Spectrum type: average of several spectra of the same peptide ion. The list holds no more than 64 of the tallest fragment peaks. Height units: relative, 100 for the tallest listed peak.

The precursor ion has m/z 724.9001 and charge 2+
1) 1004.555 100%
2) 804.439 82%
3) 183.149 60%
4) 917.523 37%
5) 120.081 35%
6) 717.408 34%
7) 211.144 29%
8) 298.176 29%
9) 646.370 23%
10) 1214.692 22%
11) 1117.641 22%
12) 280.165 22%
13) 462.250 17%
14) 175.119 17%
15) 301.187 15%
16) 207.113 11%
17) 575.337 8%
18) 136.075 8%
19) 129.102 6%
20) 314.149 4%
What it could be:
1) FSPLSLSAALGMVR	0.99
Elemental formula: C65H109N17O18S; Calculated mass: 1447.7857 Da; Matched intensity: 95%; Bonds covered: 10 of 13; Species: Homo sapiens; Residues whose order the peaks leave open: F1-S2, G11-V13
Fragment ions:
m/z 120.081: F immonium
m/z 175.119: y1
m/z 183.149: int PL-CO
m/z 207.113: a2
m/z 211.144: int PL
m/z 280.165: int SPL-H2O
m/z 298.176: int SPL
m/z 314.149: b3-H2O
m/z 462.250: y4
m/z 575.337: y5
m/z 646.370: y6
m/z 717.408: y7
m/z 804.439: y8
m/z 917.523: y9
m/z 1004.555: y10
m/z 1117.641: y11
m/z 1214.692: y12

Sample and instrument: This one is from Homo sapiens. Peptide fragmentation: HCD.